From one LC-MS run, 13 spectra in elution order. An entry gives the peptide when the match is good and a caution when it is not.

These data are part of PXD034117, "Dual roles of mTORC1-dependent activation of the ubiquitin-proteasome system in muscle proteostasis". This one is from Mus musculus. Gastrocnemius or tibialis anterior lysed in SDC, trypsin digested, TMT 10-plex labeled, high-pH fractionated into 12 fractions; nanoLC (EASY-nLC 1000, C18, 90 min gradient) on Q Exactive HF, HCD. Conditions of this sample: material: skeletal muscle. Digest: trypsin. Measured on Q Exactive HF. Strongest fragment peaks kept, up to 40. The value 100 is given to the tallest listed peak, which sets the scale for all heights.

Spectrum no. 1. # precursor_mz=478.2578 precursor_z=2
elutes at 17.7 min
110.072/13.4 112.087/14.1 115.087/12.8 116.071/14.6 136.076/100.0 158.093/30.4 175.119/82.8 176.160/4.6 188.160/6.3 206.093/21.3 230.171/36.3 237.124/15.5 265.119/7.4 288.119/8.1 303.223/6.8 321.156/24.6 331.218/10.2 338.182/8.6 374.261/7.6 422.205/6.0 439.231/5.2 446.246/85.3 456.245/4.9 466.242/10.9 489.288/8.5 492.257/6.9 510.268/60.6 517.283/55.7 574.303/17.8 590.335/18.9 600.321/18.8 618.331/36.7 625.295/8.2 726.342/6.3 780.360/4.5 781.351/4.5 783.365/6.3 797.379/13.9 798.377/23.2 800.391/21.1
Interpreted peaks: no ion series assigned
Best candidate: unassigned

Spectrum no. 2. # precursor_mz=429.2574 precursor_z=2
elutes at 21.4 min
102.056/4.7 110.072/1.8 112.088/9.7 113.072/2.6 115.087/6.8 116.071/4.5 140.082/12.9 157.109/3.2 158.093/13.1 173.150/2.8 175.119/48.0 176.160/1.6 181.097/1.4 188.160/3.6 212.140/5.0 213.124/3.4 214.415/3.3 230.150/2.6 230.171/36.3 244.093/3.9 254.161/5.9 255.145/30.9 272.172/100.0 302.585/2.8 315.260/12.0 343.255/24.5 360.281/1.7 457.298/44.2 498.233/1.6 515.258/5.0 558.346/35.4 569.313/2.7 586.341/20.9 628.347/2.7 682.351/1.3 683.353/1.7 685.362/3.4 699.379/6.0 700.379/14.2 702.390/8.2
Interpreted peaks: no ion series assigned
Best candidate: no peptide assigned

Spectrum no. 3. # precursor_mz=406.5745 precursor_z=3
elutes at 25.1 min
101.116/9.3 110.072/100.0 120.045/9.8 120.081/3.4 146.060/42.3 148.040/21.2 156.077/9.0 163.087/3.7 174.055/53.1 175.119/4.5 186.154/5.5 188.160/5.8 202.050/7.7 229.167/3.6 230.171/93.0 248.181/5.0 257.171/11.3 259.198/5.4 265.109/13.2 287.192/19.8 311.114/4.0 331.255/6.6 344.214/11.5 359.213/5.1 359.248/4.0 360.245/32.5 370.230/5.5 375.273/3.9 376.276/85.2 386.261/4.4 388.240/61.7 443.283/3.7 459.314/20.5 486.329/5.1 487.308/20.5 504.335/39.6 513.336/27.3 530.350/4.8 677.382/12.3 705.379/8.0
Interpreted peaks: no ion series assigned
Best candidate: no peptide assigned

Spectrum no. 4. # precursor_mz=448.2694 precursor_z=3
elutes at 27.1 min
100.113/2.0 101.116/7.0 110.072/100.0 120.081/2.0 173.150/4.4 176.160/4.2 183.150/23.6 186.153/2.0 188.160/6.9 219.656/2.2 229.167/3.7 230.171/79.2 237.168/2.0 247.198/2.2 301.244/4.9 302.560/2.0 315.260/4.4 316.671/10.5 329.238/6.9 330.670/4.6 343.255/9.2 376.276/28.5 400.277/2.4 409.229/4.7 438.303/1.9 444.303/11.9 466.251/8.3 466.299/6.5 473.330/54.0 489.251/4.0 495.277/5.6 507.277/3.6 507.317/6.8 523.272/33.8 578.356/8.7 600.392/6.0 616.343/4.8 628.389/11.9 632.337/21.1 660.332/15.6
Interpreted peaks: 376.276 is y1, 507.317 is y2, 578.356 is y3, 343.255 is b1, 444.303 is b2, 628.389 is b4, 315.260 is a1, 600.392 is a4, 110.072 is imm. H, 230.171 is whole tag
Best candidate: (+229.16)-ITPSHAMK(+229.16) (probable, 85%); alternatively something else (outside chance, 15%)
Cleavages seen: 6 of 7
Order not fixed by the main ion series: P3-S4

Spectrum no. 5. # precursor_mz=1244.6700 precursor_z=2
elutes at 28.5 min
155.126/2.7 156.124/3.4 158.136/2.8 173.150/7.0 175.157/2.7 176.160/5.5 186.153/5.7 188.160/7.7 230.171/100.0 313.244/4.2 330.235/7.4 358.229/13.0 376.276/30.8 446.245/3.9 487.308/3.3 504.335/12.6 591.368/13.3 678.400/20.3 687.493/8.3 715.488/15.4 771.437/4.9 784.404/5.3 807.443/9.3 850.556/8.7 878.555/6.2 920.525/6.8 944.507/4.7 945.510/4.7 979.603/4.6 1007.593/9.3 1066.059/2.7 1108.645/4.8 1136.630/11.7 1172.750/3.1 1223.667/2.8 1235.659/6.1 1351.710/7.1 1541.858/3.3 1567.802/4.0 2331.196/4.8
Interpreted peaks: no ion series assigned
Best candidate: unidentified

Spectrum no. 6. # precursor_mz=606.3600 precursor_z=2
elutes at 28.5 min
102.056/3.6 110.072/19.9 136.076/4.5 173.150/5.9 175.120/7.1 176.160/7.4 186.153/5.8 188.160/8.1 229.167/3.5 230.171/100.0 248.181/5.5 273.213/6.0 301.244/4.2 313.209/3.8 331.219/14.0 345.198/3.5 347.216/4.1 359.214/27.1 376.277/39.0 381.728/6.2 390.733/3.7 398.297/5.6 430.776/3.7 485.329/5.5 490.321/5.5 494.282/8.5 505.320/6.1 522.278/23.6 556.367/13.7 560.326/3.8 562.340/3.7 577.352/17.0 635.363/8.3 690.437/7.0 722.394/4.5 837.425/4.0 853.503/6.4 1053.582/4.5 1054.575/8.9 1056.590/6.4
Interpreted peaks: 175.120 is y1, 577.352 is y4, 690.437 is y5, 853.503 is y6, 359.214 is b1, 522.278 is b2, 635.363 is b3, 560.326 is y4-NH3, 331.219 is a1, 494.282 is a2, 102.056 is imm. E, 136.076 is imm. Y, 230.171 is whole tag
Best candidate: (+229.16)-EYLFRVR (outside chance, 25%); alternatively (+229.16)-EYIFRVR (outside chance, 25%); alternatively something else (uncertain, 50%)
Leucine and isoleucine cannot be told apart here.

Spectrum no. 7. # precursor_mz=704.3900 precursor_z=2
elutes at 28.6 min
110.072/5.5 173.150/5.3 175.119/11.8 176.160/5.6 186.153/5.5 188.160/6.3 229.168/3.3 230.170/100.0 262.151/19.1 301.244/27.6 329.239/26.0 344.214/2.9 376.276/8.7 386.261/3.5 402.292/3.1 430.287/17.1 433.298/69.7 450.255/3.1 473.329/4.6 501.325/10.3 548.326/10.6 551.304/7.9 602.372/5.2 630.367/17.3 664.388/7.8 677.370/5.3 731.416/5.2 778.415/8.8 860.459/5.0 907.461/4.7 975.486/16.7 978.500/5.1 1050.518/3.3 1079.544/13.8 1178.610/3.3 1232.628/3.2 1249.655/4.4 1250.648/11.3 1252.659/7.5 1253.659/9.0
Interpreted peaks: no ion series assigned
Best candidate: unknown

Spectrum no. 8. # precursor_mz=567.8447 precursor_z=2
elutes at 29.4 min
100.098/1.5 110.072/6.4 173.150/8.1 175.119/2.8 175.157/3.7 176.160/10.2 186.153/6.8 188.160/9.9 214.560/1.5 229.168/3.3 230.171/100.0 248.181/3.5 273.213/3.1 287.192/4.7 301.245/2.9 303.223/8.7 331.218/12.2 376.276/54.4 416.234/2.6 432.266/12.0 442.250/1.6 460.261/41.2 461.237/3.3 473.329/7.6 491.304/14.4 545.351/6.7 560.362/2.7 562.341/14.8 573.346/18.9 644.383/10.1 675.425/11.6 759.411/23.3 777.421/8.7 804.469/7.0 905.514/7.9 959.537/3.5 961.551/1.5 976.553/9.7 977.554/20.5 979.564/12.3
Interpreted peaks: no ion series assigned
Best candidate: no confident match

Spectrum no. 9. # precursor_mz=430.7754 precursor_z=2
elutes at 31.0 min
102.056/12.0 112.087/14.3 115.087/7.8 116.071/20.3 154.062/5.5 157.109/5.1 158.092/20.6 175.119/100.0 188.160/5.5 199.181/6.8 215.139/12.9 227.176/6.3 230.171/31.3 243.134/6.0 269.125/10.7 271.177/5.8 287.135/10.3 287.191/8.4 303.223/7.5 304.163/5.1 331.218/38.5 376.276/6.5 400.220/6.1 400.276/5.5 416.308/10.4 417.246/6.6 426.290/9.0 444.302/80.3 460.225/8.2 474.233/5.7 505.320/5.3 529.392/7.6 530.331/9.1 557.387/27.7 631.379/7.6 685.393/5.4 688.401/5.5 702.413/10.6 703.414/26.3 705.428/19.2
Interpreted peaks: no ion series assigned
Best candidate: no peptide assigned

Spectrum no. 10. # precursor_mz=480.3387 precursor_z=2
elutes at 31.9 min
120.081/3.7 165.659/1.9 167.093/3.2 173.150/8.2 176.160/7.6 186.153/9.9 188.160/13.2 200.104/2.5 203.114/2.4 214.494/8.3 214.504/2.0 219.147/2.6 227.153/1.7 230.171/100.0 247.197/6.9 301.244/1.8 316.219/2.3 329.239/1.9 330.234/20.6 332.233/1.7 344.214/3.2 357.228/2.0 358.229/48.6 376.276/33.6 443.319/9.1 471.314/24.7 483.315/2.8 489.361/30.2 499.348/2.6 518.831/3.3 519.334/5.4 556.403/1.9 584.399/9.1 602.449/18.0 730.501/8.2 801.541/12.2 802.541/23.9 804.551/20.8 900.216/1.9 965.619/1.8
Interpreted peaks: no ion series assigned
Best candidate: unidentified

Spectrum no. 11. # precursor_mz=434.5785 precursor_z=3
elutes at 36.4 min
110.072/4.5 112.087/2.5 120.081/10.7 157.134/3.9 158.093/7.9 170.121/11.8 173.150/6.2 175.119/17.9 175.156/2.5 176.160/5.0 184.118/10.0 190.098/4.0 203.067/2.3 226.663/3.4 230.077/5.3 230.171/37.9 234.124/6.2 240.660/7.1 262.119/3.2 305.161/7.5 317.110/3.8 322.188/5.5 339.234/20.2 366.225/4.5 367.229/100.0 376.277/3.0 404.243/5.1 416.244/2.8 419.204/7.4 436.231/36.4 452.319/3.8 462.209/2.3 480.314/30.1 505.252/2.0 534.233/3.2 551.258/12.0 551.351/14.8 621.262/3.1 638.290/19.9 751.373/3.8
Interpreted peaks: no ion series assigned
Best candidate: not identified

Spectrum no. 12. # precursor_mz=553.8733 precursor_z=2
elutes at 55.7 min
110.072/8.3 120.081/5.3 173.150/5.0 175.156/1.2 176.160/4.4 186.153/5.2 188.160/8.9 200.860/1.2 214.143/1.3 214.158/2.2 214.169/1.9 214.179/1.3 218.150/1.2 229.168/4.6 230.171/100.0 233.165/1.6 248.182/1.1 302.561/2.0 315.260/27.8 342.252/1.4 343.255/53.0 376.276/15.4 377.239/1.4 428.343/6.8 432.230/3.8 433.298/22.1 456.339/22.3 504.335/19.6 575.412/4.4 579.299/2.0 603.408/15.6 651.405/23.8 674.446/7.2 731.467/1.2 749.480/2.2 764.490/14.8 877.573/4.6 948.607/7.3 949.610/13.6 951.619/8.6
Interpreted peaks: no ion series assigned
Best candidate: unidentified

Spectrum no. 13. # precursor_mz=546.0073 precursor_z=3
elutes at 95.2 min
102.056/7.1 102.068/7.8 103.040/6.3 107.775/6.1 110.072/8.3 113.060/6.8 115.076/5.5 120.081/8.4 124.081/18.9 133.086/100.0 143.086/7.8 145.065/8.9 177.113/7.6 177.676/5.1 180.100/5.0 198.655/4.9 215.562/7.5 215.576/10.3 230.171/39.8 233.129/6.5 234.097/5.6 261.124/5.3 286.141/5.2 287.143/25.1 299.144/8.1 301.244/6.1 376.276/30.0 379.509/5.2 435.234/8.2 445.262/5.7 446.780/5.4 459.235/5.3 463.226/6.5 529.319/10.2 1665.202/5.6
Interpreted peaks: no ion series assigned
Best candidate: none found